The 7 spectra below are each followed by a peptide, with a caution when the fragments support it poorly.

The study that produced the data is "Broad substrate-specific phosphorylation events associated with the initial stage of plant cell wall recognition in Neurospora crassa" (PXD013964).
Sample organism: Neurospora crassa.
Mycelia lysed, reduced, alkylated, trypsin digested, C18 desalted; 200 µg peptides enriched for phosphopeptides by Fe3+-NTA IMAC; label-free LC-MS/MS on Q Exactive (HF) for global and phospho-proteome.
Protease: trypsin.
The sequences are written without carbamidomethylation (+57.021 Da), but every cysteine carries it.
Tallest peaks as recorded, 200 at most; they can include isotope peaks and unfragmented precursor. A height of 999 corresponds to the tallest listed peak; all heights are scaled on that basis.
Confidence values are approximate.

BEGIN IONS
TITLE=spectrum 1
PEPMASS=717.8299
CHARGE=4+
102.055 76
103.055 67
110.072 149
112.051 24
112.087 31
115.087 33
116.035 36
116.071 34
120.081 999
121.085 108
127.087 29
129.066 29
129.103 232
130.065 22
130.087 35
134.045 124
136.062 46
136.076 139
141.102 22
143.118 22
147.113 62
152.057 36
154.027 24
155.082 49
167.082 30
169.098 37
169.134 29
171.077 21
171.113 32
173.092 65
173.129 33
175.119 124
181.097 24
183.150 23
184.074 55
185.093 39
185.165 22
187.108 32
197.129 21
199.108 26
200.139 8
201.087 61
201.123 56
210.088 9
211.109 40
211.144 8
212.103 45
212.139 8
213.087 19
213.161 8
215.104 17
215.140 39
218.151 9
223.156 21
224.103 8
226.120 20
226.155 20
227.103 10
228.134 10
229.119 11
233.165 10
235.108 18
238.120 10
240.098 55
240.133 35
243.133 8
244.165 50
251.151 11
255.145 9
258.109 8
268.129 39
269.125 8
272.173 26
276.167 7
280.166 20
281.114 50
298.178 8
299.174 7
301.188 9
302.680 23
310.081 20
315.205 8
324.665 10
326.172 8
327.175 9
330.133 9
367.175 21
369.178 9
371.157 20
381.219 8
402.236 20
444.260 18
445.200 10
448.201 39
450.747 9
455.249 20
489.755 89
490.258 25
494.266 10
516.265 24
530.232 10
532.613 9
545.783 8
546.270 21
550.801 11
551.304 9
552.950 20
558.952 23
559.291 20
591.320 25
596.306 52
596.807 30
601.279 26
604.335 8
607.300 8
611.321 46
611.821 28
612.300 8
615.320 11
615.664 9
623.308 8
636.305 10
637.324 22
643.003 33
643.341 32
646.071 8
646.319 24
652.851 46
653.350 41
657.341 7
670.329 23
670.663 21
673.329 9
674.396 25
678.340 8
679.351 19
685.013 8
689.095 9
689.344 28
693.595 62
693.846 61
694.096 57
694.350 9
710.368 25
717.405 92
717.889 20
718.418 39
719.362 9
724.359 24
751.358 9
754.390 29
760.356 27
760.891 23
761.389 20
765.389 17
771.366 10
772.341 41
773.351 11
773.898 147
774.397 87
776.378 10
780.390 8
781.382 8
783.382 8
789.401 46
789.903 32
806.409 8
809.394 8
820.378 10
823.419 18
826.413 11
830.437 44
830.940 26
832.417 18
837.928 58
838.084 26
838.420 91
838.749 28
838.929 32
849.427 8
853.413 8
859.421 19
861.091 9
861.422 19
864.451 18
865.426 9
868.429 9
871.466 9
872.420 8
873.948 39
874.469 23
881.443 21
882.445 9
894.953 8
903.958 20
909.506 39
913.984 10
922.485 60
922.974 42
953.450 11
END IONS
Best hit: S(ph)TSPSREHGSSPGTDITTNSSTRPATR as its M+1 isotope
Reliability: long shot
Other contenders: STS(ph)PSREHGSSPGTDITTNSSTRPATR as its M+1 isotope, long shot; ST(ph)SPSREHGSSPGTDITTNSSTRPATR as its M+1 isotope, long shot; STSPS(ph)REHGSSPGTDITTNSSTRPATR as its M+1 isotope, long shot
The fragments leave the site open.
Interpreted peaks (first sequence):
- immonium E, 102.06
- immonium H, 110.07
- immonium R-NH3, 112.09
- b2-H3PO4+, 171.08
- y1+, 175.12
- b3-H3PO4+, 258.11
- y2+, 276.17
- y4+, 444.26
- y10++, 545.78
- y16+++, 558.95
- y16+++ M+1, 559.29
- y11++, 596.31
- y11++ M+1, 596.81
- y12++, 652.85
- y12++ M+1, 653.35
- y13++, 710.37
- y14++, 760.89
- y14++ M+1, 761.39
- y15-H2O++, 780.39
- y15++, 789.40
- y15++ M+1, 789.90
- y16++, 837.93
- y24+++, 838.08
- y24+++ M+1, 838.42
- y24+++ M+2, 838.75
- y17++, 881.44

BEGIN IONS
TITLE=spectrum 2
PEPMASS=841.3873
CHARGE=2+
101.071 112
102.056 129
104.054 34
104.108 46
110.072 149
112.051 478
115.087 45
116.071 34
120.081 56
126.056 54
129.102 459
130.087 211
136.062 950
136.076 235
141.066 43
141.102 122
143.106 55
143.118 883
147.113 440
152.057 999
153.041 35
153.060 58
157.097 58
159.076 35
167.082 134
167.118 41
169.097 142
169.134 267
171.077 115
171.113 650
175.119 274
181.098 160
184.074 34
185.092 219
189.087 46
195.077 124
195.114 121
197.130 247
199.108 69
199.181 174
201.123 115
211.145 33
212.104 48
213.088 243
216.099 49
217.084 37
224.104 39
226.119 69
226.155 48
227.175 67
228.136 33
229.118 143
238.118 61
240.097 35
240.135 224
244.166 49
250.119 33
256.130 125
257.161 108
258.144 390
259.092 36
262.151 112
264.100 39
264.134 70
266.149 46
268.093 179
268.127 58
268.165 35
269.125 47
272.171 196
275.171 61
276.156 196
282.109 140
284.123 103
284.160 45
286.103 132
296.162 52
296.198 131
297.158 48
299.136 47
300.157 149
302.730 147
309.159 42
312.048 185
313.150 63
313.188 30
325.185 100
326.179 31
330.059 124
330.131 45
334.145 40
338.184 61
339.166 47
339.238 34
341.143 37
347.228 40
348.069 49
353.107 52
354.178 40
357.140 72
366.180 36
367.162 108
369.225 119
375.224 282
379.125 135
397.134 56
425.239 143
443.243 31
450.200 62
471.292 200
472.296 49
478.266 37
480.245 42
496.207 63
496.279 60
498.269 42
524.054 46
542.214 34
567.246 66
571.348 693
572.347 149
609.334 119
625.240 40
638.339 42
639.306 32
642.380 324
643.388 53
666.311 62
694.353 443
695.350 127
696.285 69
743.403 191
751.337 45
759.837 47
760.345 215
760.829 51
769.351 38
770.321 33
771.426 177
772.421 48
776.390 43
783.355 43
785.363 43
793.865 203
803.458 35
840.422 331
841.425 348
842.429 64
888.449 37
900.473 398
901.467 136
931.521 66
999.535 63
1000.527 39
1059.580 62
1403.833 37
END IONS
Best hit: AVET(ph)SDVEEAPVVEK
Reliability: toss-up
Other contenders: AVETS(ph)DVEEAPVVEK, toss-up
The fragments leave the site open.
Interpreted peaks (first sequence):
- immonium E, 102.06
- y1-H2O+, 129.10
- y1-NH3+, 130.09
- a2+, 143.12
- y1+, 147.11
- b2+, 171.11
- y2-H2O+, 258.14
- APV internal, 268.17
- y2+, 276.16
- PVV internal, 296.20
- b3+, 300.16
- EEA internal, 330.13
- y3+, 375.22
- PVVE internal, 425.24
- y5+, 571.35
- y5+ M+1, 572.35
- y6+, 642.38
- y6+ M+1, 643.39
- y7+, 771.43
- y8+, 900.47
- y9+, 999.54

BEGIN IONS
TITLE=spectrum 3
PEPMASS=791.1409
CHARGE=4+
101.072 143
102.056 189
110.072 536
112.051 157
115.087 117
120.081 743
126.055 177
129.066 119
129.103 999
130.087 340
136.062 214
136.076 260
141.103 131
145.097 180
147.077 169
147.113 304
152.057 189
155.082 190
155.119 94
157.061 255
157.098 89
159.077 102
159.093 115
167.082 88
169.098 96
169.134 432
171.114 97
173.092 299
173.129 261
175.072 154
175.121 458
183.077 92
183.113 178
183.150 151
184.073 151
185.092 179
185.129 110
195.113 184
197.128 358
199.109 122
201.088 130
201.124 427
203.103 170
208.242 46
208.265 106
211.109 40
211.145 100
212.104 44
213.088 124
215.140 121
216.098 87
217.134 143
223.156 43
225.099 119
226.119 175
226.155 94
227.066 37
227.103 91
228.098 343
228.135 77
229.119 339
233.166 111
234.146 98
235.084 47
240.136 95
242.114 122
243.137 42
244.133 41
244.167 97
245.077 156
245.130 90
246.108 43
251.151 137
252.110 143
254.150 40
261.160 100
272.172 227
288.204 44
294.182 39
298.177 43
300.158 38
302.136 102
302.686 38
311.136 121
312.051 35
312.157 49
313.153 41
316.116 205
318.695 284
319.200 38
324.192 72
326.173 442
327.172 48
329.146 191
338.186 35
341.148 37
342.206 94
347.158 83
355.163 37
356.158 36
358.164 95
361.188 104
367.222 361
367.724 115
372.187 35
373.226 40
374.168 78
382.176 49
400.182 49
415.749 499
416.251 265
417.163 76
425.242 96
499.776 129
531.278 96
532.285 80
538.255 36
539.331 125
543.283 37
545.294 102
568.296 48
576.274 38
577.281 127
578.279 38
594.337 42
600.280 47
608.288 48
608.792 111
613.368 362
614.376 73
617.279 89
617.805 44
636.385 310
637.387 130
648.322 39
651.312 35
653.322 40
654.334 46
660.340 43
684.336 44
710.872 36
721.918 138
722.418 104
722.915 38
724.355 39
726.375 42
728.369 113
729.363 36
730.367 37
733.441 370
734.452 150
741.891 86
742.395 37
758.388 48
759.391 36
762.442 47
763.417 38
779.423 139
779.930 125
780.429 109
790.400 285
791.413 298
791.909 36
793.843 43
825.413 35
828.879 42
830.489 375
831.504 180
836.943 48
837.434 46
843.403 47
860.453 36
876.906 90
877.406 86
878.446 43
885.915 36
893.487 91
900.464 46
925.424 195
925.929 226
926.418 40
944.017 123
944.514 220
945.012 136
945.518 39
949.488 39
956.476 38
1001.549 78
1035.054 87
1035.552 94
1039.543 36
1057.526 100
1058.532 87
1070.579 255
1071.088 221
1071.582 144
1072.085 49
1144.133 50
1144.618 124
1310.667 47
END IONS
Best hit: SSATAEDLFAS(ph)ITLDDRPSGSKPPPPPVAR as its M+2 isotope
Reliability: toss-up
Other contenders: SSAT(ph)AEDLFASITLDDRPSGSKPPPPPVAR as its M+2 isotope, long shot; SS(ph)ATAEDLFASITLDDRPSGSKPPPPPVAR as its M+2 isotope, long shot; S(ph)SATAEDLFASITLDDRPSGSKPPPPPVAR as its M+2 isotope, long shot
The fragments leave the site open.
Interpreted peaks (first sequence):
- immonium E, 102.06
- immonium F, 120.08
- a2+, 147.08
- b2-H2O+, 157.06
- b2+, 175.07
- y1+, 175.12
- b3-H2O+, 228.10
- PSG internal, 242.11
- b3+, 246.11
- PPV internal, 294.18
- TAE internal, 302.14
- AED internal, 316.12
- y6++, 318.70
- y6++ M+1, 319.20
- b4-H2O+, 329.15
- b4+, 347.16
- EDL internal, 358.16
- y7++, 367.22
- y7++ M+1, 367.72
- b5-H2O+, 400.18
- y8++, 415.75
- y8++ M+1, 416.25
- TAED internal, 417.16
- y5+, 539.33
- y6+, 636.39
- y6+ M+1, 637.39
- y14++, 721.92
- y14++ M+1, 722.42
- y14++ M+2, 722.92
- y27++++, 729.36
- y7+, 733.44
- y15++, 779.42
- y15++ M+1, 779.93
- y15++ M+2, 780.43
- y8+, 830.49
- y16++, 836.94
- y17++, 893.49
- y18++, 944.02
- y18++ M+1, 944.51
- y18++ M+2, 945.01
- y18++ M+3, 945.52
- y20-H3PO4++, 1035.05
- y20-H3PO4++ M+1, 1035.55
- y21-H3PO4++, 1070.58
- y21-H3PO4++ M+1, 1071.09
- y21-H3PO4++ M+2, 1071.58
- y21-H3PO4++ M+3, 1072.09
- b26-H3PO4++, 1310.67

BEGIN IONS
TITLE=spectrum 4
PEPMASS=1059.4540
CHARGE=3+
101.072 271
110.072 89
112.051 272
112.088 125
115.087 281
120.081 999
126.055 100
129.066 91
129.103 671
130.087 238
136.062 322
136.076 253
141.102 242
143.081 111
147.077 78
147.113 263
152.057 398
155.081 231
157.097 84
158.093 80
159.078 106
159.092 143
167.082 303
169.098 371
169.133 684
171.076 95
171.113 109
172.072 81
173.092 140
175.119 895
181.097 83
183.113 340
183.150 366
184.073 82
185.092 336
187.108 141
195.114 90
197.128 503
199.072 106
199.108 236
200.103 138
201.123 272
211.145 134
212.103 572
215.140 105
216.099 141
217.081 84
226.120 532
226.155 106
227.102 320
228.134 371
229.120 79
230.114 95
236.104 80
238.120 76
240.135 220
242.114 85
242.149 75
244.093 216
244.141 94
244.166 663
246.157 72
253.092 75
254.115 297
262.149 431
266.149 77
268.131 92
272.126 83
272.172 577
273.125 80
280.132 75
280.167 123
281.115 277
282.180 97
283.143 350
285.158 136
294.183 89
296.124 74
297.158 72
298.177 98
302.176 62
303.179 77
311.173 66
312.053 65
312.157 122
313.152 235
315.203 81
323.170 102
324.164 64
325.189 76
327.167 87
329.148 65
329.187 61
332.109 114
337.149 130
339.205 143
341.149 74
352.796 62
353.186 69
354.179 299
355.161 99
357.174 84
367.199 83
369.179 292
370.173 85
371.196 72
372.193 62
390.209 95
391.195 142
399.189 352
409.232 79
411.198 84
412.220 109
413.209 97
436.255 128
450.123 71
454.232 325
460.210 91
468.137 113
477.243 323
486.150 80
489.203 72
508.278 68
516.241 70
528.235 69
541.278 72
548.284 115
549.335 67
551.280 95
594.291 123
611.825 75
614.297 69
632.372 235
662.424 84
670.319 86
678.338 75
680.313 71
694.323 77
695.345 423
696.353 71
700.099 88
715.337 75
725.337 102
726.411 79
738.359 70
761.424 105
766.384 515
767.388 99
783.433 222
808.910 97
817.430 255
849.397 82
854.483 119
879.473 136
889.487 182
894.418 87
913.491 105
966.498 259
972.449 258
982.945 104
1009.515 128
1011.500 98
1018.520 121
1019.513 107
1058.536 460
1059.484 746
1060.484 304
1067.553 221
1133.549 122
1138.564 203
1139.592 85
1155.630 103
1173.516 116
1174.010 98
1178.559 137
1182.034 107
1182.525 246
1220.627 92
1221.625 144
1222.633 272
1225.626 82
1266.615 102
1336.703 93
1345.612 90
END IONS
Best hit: LNGSEDVPVSDWNGDFT(ph)EDEQEKLESR as its M+1 isotope
Reliability: very likely
Other contenders: n/a
Interpreted peaks:
- immonium Q, 101.07
- immonium R-NH3, 112.09
- immonium F, 120.08
- y1-NH3+, 158.09
- immonium W, 159.09
- y1+, 175.12
- b2+, 228.13
- y2-H2O+, 244.14
- y2+, 262.15
- b3-NH3+, 268.13
- b3+, 285.16
- b4-H2O+, 354.18
- b4-NH3+, 355.16
- b4+, 372.19
- y3+, 391.20
- y5+, 632.37
- b7+, 715.34
- y6+, 761.42
- y7+, 889.49
- b9-NH3+, 894.42
- y16-H3PO4++, 982.95
- y8+, 1018.52
- y9+, 1133.55
- y20-H3PO4++, 1182.03
- y11-H3PO4+, 1345.61

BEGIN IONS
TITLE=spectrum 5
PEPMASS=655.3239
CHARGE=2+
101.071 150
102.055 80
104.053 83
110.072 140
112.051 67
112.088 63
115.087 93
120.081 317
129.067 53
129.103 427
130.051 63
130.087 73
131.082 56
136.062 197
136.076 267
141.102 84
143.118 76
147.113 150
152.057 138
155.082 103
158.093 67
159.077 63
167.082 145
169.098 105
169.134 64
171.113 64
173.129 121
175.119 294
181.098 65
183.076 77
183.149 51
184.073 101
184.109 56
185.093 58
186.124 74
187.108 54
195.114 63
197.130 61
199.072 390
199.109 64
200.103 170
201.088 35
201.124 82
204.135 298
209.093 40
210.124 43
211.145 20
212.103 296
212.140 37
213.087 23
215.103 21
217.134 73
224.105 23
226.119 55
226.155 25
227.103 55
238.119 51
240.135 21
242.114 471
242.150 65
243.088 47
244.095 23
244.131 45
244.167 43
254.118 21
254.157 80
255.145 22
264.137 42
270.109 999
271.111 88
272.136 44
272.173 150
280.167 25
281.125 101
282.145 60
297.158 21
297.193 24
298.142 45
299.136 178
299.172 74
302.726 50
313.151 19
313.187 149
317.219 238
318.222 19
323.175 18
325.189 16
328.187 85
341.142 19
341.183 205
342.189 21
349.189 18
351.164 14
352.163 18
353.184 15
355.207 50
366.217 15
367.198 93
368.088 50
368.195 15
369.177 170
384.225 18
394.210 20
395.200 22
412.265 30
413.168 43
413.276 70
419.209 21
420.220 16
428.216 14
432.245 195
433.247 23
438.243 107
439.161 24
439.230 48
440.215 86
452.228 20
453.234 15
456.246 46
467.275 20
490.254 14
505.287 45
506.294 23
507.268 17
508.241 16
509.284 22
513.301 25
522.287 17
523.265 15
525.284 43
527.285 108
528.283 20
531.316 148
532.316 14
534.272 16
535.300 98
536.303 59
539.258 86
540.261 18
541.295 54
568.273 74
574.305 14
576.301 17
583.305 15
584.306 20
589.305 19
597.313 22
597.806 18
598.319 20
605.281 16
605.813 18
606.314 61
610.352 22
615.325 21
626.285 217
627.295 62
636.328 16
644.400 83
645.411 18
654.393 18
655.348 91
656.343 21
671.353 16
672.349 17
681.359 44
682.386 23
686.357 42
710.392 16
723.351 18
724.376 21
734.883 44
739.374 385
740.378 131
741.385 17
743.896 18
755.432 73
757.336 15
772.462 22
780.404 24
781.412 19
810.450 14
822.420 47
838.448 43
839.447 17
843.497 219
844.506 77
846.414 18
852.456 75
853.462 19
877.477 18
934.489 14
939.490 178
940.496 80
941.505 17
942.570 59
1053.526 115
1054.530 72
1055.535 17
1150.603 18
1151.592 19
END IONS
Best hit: DT(ph)AVAQIVDIGK
Reliability: near certain
Other contenders: n/a
Interpreted peaks:
- immonium Q, 101.07
- y1-H2O+, 129.10
- y1-NH3+, 130.09
- y1+, 147.11
- y2-H2O+, 186.12
- y2-NH3+, 187.11
- b2-H3PO4+, 199.07
- y2+, 204.14
- AVA internal, 242.15
- b3-H3PO4+, 270.11
- b3-H3PO4+ M+1, 271.11
- VAQ internal, 299.17
- AQI internal, 313.19
- y3+, 317.22
- y3+ M+1, 318.22
- IVD internal, 328.19
- b3+, 368.09
- b4-H3PO4+, 369.18
- y4+, 432.25
- y4+ M+1, 433.25
- b5-H3PO4+, 440.22
- QIVD internal, 456.25
- y5-H2O+, 513.30
- y5+, 531.32
- y5+ M+1, 532.32
- b6-H3PO4+, 568.27
- y11-NH3++, 589.31
- y11++, 597.81
- y6+, 644.40
- b7-H3PO4+, 681.36
- y7-NH3+, 755.43
- y7+, 772.46
- y8+, 843.50
- y8+ M+1, 844.51
- y9+, 942.57

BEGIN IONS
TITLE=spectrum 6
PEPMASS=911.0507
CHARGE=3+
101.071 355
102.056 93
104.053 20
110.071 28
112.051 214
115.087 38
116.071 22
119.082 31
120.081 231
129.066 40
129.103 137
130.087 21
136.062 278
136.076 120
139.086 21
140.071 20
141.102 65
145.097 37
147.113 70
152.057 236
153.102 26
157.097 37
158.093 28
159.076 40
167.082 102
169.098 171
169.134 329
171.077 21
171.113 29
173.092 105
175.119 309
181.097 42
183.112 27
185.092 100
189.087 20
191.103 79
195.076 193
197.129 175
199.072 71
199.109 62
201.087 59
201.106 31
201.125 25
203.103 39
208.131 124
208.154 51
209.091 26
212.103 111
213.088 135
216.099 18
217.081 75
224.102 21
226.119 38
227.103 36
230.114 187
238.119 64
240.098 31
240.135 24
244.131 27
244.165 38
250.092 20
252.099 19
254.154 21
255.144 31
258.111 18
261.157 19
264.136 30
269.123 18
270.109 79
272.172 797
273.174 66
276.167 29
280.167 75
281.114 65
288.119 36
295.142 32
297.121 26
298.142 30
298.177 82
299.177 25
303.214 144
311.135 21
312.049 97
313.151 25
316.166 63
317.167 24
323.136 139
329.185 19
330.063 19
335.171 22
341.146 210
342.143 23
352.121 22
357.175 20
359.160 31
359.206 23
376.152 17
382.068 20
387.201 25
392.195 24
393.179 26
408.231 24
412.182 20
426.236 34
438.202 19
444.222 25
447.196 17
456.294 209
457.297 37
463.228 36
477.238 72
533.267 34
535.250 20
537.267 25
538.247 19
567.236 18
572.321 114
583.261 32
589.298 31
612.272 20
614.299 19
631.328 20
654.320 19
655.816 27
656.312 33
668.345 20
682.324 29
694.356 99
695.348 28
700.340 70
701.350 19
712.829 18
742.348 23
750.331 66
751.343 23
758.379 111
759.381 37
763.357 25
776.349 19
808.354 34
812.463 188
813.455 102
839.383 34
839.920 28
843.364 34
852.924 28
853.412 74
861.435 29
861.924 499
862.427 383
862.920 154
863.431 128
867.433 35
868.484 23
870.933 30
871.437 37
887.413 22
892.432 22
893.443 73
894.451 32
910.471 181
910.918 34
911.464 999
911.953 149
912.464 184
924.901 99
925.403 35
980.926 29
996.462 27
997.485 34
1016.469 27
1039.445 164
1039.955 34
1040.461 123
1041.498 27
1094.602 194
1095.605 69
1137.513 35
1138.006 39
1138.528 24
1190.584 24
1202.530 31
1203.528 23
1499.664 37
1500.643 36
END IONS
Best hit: ETQPVTQYADVS(ph)EGEEEGEGPDRK as its M+1 isotope
Reliability: likely
Other contenders: n/a
Interpreted peaks:
- immonium Q, 101.07
- a1+, 102.06
- y1-H2O+, 129.10
- y1-NH3+, 130.09
- immonium Y, 136.08
- y1+, 147.11
- a2+, 203.10
- b2-H2O+, 213.09
- y2+, 303.21
- b3-H2O+, 341.15
- b3+, 359.16
- b4-H2O+, 438.20
- b5-H2O+, 537.27
- b5-NH3+, 538.25
- y5+, 572.32
- y14-H3PO4++, 750.33
- y7+, 758.38
- y7+ M+1, 759.38
- y16-H3PO4++, 843.36
- y17-H3PO4++, 924.90
- y17-H3PO4++ M+1, 925.40
- y9+, 1016.47
- y19-H3PO4++, 1039.45
- y19-H3PO4++ M+1, 1039.96
- y21-H3PO4++, 1137.51
- y21-H3PO4++ M+1, 1138.01
- y11+, 1202.53
- y11+ M+1, 1203.53
- y14-H3PO4+, 1499.66

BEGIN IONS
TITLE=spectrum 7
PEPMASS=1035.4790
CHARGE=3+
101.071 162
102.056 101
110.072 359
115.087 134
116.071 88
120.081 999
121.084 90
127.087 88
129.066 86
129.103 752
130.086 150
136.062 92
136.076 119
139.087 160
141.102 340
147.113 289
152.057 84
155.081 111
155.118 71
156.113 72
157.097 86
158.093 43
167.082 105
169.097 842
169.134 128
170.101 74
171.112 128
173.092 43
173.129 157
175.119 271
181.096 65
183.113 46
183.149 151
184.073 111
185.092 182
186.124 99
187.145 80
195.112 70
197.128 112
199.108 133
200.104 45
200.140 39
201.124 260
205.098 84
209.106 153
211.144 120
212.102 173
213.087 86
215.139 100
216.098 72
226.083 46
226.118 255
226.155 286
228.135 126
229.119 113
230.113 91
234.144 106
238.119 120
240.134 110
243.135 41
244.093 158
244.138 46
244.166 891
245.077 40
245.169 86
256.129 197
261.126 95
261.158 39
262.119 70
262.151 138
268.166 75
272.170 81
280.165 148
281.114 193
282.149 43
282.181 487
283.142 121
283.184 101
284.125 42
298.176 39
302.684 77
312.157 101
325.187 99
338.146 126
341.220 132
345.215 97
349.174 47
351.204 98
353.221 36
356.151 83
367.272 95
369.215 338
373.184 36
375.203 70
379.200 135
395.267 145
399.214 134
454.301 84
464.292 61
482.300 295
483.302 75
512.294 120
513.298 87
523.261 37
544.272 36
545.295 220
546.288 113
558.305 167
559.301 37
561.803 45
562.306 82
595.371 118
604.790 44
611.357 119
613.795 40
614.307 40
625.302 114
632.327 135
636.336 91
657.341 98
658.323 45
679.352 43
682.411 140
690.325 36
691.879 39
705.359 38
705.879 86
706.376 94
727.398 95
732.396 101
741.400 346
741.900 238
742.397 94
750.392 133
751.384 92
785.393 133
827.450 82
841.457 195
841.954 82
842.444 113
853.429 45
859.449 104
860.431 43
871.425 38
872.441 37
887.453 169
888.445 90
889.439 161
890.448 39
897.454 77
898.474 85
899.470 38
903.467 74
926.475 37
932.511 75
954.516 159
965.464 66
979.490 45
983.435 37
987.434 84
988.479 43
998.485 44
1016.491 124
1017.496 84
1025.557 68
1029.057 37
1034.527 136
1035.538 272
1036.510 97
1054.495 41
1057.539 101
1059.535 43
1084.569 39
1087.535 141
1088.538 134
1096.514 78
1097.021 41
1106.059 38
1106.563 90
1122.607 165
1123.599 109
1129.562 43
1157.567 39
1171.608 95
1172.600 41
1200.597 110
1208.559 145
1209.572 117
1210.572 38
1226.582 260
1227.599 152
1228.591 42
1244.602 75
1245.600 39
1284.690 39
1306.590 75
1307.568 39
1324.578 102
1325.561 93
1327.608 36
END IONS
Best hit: LSPALIAEHGKDIQHAPGS(ph)NPS(ph)SGFSTPK as its M+1 isotope
Reliability: toss-up
Other contenders: LSPALIAEHGKDIQHAPGS(ph)NPSS(ph)GFSTPK as its M+1 isotope, long shot; LSPALIAEHGKDIQHAPGS(ph)N(deam)PS(ph)SGFSTPK, long shot
Interpreted peaks (first sequence):
- immonium Q, 101.07
- immonium E, 102.06
- immonium H, 110.07
- immonium F, 120.08
- immonium F M+1, 121.08
- y1-H2O+, 129.10
- y1-NH3+, 130.09
- y1+, 147.11
- a2+, 173.13
- b2-H2O+, 183.11
- b2+, 201.12
- APG internal, 226.12
- y2-H2O+, 226.16
- SPA-H2O internal, 238.12
- y2+, 244.17
- y2+ M+1, 245.17
- SPA internal, 256.13
- b3-H2O+, 280.17
- PAL internal, 282.18
- PAL internal M+1, 283.18
- b3+, 298.18
- AEH internal, 338.15
- a4+, 341.22
- y3+, 345.22
- b4-H2O+, 351.20
- b4+, 369.22
- PALI internal, 395.27
- a5+, 454.30
- b5-H2O+, 464.29
- b5+, 482.30
- b5+ M+1, 483.30
- y6+, 636.34
- y7-H2O+, 705.36
- b16++, 841.46
- b16++ M+1, 841.95
- y9-H3PO4+, 889.44
- y9-H3PO4+ M+1, 890.45
- b25-H2O++, 1327.61